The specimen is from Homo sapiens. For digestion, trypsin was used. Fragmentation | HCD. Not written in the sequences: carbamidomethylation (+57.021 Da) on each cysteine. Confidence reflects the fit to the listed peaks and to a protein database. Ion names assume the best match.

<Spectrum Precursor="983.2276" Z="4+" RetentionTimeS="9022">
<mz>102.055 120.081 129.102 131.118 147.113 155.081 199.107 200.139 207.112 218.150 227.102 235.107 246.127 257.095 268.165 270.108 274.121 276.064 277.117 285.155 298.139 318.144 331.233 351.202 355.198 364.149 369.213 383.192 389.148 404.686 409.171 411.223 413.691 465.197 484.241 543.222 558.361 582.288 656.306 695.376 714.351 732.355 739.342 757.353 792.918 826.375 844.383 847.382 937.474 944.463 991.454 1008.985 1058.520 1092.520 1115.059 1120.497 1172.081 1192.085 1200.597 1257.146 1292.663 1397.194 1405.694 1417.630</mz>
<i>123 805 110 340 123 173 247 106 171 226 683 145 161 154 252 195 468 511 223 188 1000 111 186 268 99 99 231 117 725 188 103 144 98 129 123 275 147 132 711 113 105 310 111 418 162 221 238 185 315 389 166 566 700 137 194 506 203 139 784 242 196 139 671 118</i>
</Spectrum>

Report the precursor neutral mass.
3928.881 Da; that is (m/z − 1.00728) times 4.

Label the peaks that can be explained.
298.139 internal-PEA, 120.081 immonium F, 1200.597 y20(2+), 389.148 b3, 656.306 b6, 1058.520 y17(2+), 227.102 internal-EP, 1405.694 y24(2+), 1008.985 y16(2+), 276.064 internal-CD, 1120.497 b10, 274.121 b2, 757.353 b7, 944.463 y15(2+), 937.474 y24(3+), 543.222 b5, 268.165 internal-PGL, 199.107 internal-EP-CO, 844.383 b8, 369.213 internal-PGLT, 218.150 y2, 277.117 internal-FE, 826.375 b8-H2O, 1172.081 y19(2+), 1292.663 y22(2+), 270.108 internal-DPG, 1115.059 y18(2+), 285.155 internal-LGN, 331.233 y3, 155.081 internal-PG, 207.112 internal-SF-CO, 991.454 b9, 792.918 y12(2+), 246.127 a2, 558.361 y5, 235.107 internal-SF, 411.223 internal-PEAL, 1192.085 y20-NH3(2+), 1397.194 y24-NH3(2+), 582.288 internal-PEALGN, 465.197 internal-TSFE, 147.113 y1, 102.055 immonium E, 1417.630 b13, 383.192 internal-DPGL, 739.342 b7-H2O, 129.102 y1-H2O, 200.139 y2-H2O, 364.149 internal-SFE

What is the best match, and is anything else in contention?
ICDPGLTSFEPEALGNLVEGMDFHRFYFENLLAK - 99%

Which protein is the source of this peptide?
Calcium/calmodulin-dependent protein kinase type II subunit beta (CAMK2B, Q13554), residues 560 to 593.

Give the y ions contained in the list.
y1, y2, y3, y5, y12, y15, y16, y17, y18, y19, y20, y22 and y24.

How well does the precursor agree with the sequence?
+0.2 ppm, based on a calculated m/z of 983.2274.

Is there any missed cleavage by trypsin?
1 altogether: after R25.